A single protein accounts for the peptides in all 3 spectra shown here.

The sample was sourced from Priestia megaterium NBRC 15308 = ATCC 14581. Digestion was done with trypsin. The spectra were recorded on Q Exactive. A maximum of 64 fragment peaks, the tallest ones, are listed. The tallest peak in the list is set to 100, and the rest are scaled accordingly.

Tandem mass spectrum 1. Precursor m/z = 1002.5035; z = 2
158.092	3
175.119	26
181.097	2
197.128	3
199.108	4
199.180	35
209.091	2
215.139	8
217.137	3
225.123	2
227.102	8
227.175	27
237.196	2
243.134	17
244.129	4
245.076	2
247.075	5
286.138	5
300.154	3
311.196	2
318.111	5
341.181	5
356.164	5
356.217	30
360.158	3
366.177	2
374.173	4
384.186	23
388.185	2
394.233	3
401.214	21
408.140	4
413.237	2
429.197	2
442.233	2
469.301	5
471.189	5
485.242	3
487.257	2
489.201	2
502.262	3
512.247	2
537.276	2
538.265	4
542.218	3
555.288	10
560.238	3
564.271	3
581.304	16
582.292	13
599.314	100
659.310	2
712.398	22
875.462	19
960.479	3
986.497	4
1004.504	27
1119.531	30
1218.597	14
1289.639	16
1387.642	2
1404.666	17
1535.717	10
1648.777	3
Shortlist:
1. IIELMDAVDEYIPTPER (99%)
Labelled peaks: y1 +R at 175.119; y3 +PE at 401.214; y4 +T at 502.262; y5 +P at 599.314; y6 +I at 712.398; y7 +Y at 875.462; y8 +E at 1004.504; y9 +D at 1119.531; y10 +V at 1218.597; y11 +A at 1289.639; y12 +D at 1404.666; y13 +M at 1535.717; y14 +L at 1648.777; b2 +II at 227.175; b3 +E at 356.217; b4 +L at 469.301; y1-NH3 at 158.092; y3-NH3 at 384.186; y5-H2O at 581.304; y5-NH3 at 582.292; y8-H2O at 986.497; y12-NH3 at 1387.642; a2 at 199.180; int. PT-H2O at 181.097; int. PT at 199.108; int. PE-H2O at 209.091; int. IE-CO at 215.139; int. IE-H2O at 225.123; int. PE at 227.102; int. IE at 243.134; int. DE at 245.076; int. MD at 247.075; int. DAV at 286.138; int. MDA at 318.111; int. ELM-H2O at 356.164; int. LMD at 360.158; int. ELM at 374.173; int. DEY at 408.140; int. IELM at 487.257; int. ELMD at 489.201

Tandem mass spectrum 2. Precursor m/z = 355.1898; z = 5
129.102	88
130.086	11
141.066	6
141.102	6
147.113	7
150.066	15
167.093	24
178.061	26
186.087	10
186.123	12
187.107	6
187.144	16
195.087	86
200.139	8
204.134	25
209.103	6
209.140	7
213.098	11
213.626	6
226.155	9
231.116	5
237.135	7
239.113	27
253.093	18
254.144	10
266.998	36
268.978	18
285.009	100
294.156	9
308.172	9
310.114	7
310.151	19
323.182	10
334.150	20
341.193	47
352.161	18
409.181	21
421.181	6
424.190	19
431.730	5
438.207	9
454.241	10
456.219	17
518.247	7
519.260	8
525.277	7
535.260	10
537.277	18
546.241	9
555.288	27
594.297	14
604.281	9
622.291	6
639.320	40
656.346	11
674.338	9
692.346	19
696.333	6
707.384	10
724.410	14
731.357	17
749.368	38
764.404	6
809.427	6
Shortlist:
1. SKTHANIGTIGHVDHGK (99%)
Labelled peaks: y1 +K at 147.113; y2 +G at 204.134; y3 +H at 341.193; y4 +D at 456.219; y5 +V at 555.288; y6 +H at 692.346; y7 +G at 749.368; y8++ +I at 431.730; b4 at 454.241; b5 +A at 525.277; b6 +N at 639.320; b8 +IG at 809.427; y1-H2O at 129.102; y1-NH3 at 130.086; y2-H2O at 186.123; y2-NH3 at 187.107; y3-H2O at 323.182; y4-H2O at 438.207; y5-H2O at 537.277; y6-H2O at 674.338; y7-H2O at 731.357; b6-NH3 at 622.291; int. GHV at 294.156; int. IGH at 308.172; int. DHG at 310.114; int. THA at 310.151; int. HVD at 352.161; int. GHVD at 409.181; int. THAN at 424.190

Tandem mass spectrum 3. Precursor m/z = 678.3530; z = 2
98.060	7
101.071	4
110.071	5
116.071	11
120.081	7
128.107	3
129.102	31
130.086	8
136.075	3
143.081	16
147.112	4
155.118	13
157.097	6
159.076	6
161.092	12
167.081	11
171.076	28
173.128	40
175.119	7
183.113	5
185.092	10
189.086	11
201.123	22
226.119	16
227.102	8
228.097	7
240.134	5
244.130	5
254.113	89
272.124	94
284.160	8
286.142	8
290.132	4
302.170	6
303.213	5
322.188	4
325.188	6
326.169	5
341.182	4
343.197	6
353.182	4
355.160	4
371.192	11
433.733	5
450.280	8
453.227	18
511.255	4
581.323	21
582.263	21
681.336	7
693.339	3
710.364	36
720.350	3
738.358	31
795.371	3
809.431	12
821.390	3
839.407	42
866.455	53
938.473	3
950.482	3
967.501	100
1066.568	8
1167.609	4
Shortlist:
1. STTVTGVEMFRK (99%)
Labelled peaks: y1 +K at 147.112; y2 +R at 303.213; y3 +F at 450.280; y4 +M at 581.323; y5 +E at 710.364; y6 +V at 809.431; y7 +G at 866.455; y7++ at 433.733; y8 +T at 967.501; y9 +V at 1066.568; y10 +T at 1167.609; b2 +ST at 189.086; b3 +T at 290.132; y1-H2O at 129.102; y1-NH3 at 130.086; y5-NH3 at 693.339; y8-NH3 at 950.482; b2-H2O at 171.076; b3-H2O at 272.124; b4-H2O at 371.192; a2 at 161.092; int. GV at 157.097; int. TG at 159.076; int. TV-CO at 173.128; int. TV-H2O at 183.113; int. TV at 201.123; int. TTV-H2O at 284.160; int. TTV at 302.170; imm. F at 120.081

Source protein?
Elongation factor Tu (tuf, A0A0B6AH72).

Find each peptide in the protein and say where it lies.
SKTHANIGTIGHVDHGK (9-25), IIELMDAVDEYIPTPER (190-206), STTVTGVEMFRK (255-266).

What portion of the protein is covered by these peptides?
Covered: 46 of 396 residues = 12%.